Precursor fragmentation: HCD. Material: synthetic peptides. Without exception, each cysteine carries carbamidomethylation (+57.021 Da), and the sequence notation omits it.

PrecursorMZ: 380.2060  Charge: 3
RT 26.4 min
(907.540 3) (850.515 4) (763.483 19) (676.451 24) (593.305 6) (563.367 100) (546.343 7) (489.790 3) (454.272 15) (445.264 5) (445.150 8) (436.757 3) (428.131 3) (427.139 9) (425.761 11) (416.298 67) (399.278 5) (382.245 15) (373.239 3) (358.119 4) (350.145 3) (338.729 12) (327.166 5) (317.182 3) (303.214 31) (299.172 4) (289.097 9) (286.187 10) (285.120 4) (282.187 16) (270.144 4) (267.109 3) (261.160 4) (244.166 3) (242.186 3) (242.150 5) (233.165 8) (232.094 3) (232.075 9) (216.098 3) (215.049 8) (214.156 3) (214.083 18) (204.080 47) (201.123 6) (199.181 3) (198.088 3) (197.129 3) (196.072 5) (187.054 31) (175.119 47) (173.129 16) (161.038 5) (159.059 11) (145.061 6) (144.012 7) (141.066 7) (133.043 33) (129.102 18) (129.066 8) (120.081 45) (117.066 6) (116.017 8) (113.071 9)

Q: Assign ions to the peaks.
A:
* 175.119 = y1 +R
* 303.214 = y2 +K
* 416.298 = y3 +L
* 563.367 = y4 +F
* 282.187 = y4^2
* 676.451 = y5 +L
* 338.729 = y5^2
* 763.483 = y6 +S
* 382.245 = y6^2
* 850.515 = y7 +S
* 425.761 = y7^2
* 907.540 = y8 +G
* 454.272 = y8^2
* 489.790 = y9^2 +A
* 232.075 = b2 +CA
* 289.097 = b3 +G
* 286.187 = y2-17
* 546.343 = y4-17
* 373.239 = y6-18^2
* 445.264 = y8-18^2
* 358.119 = b4-18
* 445.150 = b5-18
* 133.043 = a1
* 204.080 = a2
* 117.066 = int. GS-28
* 129.066 = int. AG
* 145.061 = int. GS
* 173.129 = int. SL-28
* 198.088 = int. AGS-18
* 201.123 = int. SL
* 214.083 = int. GSS-18
* 216.098 = int. AGS
* 232.094 = int. GSS
* 233.165 = int. LF-28
* 242.186 = int. LK
* 261.160 = int. LF
* 120.081 = immonium F

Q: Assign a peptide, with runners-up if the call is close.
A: CAGSSLFLKR (prob. 99%)

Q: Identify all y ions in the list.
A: y1, y2, y3, y4, y5, y6, y7, y8 and y9.